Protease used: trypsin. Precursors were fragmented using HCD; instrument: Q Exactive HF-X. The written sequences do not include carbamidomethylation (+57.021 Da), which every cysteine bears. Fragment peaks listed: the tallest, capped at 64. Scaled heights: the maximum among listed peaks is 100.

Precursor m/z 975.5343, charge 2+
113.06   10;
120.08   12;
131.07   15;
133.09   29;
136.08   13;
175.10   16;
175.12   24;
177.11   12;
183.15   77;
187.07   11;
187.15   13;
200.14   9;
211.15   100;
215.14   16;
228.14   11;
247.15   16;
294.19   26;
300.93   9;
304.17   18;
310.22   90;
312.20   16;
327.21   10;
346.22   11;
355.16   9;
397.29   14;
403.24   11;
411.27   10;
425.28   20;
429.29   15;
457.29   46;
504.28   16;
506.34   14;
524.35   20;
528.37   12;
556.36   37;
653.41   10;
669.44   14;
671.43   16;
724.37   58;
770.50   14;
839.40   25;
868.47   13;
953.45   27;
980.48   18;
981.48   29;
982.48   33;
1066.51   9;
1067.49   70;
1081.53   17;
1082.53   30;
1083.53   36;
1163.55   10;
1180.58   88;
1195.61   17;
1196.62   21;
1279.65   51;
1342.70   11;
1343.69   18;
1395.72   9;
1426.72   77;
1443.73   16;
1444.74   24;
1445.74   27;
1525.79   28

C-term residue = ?
It is arginine (R).

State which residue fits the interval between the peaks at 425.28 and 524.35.
With a residue mass of 99.07, valine (V) matches the gap of 99.07.

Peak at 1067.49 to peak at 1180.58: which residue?
Here the gap is 113.09, a match for leucine or isoleucine (L/I) with its residue mass of 113.08.

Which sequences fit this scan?
LTPIVFVINNDGYTVER (99%)

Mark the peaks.
120.08: imm. F | 136.08: imm. Y | 175.12: y1 | 183.15: internal-PI-CO | 187.15: a2 | 200.14: internal-IN-CO | 211.15: internal-PI | 215.14: b2 | 228.14: internal-IN | 247.15: internal-VF | 294.19: b3-H2O | 304.17: y2 | 310.22: internal-PIV | 312.20: b3 | 327.21: internal-VIN | 346.22: internal-VFV | 397.29: a4 | 403.24: y3 | 411.27: internal-TPIV | 425.28: b4 | 457.29: internal-PIVF | 504.28: y4 | 506.34: b5-H2O | 524.35: b5 | 556.36: internal-PIVFV | 653.41: b6-H2O | 669.44: internal-PIVFVI | 671.43: b6 | 724.37: y6 | 770.50: b7 | 839.40: y7 | 868.47: y15²⁺ | 953.45: y8 | 1067.49: y9 | 1163.55: y10-NH3 | 1180.58: y10 | 1279.65: y11 | 1426.72: y12 | 1525.79: y13